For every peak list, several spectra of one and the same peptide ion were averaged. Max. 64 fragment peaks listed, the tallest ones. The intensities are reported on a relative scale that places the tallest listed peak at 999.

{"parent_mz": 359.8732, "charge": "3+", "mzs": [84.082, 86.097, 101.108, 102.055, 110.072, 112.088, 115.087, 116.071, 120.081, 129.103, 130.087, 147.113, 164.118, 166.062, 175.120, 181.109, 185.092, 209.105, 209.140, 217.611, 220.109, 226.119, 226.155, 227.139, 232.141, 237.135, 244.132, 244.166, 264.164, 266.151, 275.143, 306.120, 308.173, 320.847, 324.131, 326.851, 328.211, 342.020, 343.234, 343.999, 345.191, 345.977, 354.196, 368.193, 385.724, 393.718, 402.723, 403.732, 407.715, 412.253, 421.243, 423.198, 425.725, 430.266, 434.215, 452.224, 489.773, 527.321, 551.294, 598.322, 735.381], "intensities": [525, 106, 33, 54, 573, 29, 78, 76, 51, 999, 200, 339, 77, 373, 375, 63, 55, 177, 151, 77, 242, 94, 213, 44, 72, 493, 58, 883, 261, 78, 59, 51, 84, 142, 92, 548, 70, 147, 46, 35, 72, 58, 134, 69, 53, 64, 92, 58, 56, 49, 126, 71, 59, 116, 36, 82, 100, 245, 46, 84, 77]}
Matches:
1) VHADKPSVPK: 99%
PTMs: none; Chemical formula: C48H80N14O14; Intensity explained: 72%; Stretches of unproven order: none
Identified fragments: 129.103 is y1-18; 244.166 is y2; 110.072 is immonium H; 326.851 is y9^3; 84.082 is immonium K-17; 237.135 is b2; 147.113 is y1; 264.164 is y5^2; 527.321 is y5; 226.155 is y2-18; 130.087 is y1-17; 209.105 is int. HA; 209.140 is a2; 354.196 is prec-17^3; 421.243 is y8^2; 430.266 is y4; 489.773 is y9^2; 324.131 is int. HAD; 308.173 is b3; 452.224 is int. HADK; 735.381 is b7; 423.198 is b4; 328.211 is y6^2; 368.193 is b7^2; 181.109 is int. HA-28; 244.132 is int. DK; 185.092 is int. PS; 385.724 is y7^2; 412.253 is y4-18; 551.294 is b5; 343.234 is y3; 227.139 is y2-17; 101.108 is immonium K

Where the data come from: The sample was sourced from Escherichia coli. MS2 fragmentation method: HCD.